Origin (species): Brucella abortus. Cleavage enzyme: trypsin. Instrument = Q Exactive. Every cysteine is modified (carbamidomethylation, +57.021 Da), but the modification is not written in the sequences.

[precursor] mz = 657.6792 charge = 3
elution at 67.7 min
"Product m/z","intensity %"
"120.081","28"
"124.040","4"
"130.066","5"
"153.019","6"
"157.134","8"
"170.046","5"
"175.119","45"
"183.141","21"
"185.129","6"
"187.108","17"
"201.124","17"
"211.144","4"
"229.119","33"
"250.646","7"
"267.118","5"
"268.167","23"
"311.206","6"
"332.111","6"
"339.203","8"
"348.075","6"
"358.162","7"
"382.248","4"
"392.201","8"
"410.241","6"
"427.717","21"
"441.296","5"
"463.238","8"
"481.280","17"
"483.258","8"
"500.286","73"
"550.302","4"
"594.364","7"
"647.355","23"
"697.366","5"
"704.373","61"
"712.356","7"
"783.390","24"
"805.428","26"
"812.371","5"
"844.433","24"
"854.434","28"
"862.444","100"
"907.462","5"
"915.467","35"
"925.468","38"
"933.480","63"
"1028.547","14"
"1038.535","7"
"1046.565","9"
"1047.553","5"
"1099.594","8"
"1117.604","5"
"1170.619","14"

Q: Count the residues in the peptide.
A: Number of residues: 20.

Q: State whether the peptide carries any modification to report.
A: No, nothing to report.

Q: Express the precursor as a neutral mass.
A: It comes to 1970.016 Da, via (m/z − 1.00728) × 3.

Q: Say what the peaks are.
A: y1 175.12; y4 500.29; y4^2 250.65; y5 647.36; y6 704.37; y7 805.43; y8 862.44; y9 933.48; y10 1046.57; y11 1117.60; b2 229.12; b3 358.16; b7 712.36; b8 783.39; b9 854.43; b10 925.47; y4-17 483.26; y8-18 844.43; y9-18 915.47; y10-18 1028.55; y11-18 1099.59; y11-18^2 550.30; y12-18 1170.62; b10-18 907.46; a2 201.12; internal AL-28 157.13; internal AL 185.13; internal PL 211.14; internal PLG 268.17; internal DES 332.11; internal PLGA 339.20; internal PLGAA 410.24; internal PLGAAA 481.28; Imm-F 120.08

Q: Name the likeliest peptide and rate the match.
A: IDESPLGAAALAGTGFPIDR (confidence 99%)

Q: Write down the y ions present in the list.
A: y1, y4, y5, y6, y7, y8, y9, y10 and y11.